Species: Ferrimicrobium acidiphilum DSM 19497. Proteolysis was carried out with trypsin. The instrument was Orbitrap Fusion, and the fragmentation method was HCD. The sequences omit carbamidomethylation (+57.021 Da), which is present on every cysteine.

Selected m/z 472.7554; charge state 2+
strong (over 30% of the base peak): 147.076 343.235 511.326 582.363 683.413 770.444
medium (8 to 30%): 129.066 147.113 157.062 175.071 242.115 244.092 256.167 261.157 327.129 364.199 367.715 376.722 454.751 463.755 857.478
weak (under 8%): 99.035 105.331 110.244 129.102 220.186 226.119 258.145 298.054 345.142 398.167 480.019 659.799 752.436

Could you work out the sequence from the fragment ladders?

Precursor m/z = 472.7554, charge = 2+, neutral mass = 943.496 Da.

y series | from C-terminus | start H2O + H+ (19.018):
y1 147.113: +128.095 = K
y3 343.235: +196.122 = perhaps P + V (order unknown)
y5 511.326: +168.091 = perhaps A + P (order unknown)
y6 582.363: +71.037 = A
y7 683.413: +101.050 = T
y8 770.444: +87.031 = S
y9 857.478: +87.034 = S
From the end of the y ladder to the whole peptide (MH+): 87.03 = S

Partial sequence: SSSTA<168.091><196.122>K.

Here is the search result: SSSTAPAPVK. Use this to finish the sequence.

PA weighs 168.090, for the gap of 168.091.
PV weighs 196.121, for the gap of 196.122.
Calculated mass 943.497 Da; observed 943.496 Da.

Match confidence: 0.99
Fragment annotation:
129.102 → y1-H2O
147.076 → a2
147.113 → y1
157.062 → b2-H2O
175.071 → b2
244.092 → b3-H2O
256.167 → y5 2+
343.235 → y3
345.142 → b4-H2O
376.722 → y8-H2O 2+
463.755 → precursor-H2O 2+
511.326 → y5
582.363 → y6
683.413 → y7
752.436 → y8-H2O
770.444 → y8
857.478 → y9